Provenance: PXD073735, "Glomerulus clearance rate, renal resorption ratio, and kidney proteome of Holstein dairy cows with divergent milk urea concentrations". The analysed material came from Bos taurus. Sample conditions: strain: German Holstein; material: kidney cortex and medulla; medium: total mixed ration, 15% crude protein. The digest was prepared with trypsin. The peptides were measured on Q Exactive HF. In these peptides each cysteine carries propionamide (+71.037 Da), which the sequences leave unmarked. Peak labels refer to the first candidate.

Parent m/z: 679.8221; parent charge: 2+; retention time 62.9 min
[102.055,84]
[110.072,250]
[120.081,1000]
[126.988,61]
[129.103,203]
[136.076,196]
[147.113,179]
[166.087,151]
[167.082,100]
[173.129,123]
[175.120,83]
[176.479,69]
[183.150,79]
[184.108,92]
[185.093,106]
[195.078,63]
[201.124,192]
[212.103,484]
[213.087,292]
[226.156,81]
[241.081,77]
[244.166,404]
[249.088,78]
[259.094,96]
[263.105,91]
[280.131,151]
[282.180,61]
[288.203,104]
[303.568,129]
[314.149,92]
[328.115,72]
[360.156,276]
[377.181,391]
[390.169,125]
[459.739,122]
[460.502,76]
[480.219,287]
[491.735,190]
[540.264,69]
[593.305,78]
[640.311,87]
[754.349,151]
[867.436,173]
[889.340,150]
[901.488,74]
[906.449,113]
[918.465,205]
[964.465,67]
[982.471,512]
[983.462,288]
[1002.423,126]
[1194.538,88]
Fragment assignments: y1+ = 166.087, y2+ = 280.131, y3+ = 377.181, b3+ = 390.169, b5+ = 640.311, b6+ = 754.349, b7+ = 867.436, b8+ = 982.471, b8++ = 491.735, b9++ = 540.264, y2-NH3+ = 263.105, y3-NH3+ = 360.156, b2-CH4SO+ = 213.087, b8-CH4SO+ = 918.465, b8-H2O+ = 964.465, a2+ = 249.088, PN-CO internal = 184.108, PN internal = 212.103, HNID internal = 480.219, imm(E) = 102.055, imm(H) = 110.072, imm(F) = 120.081
Candidate: M(+15.99)ELLHNIDPNF, 99%
Calculated mass: 1357.6336 Da
Mass error: -2.9 ppm
Intensity explained: 59%
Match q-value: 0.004
Protein match: ARSB protein (ARSB, A6QLZ3)
Species: Bos taurus
Neutral mass: 1357.630 Da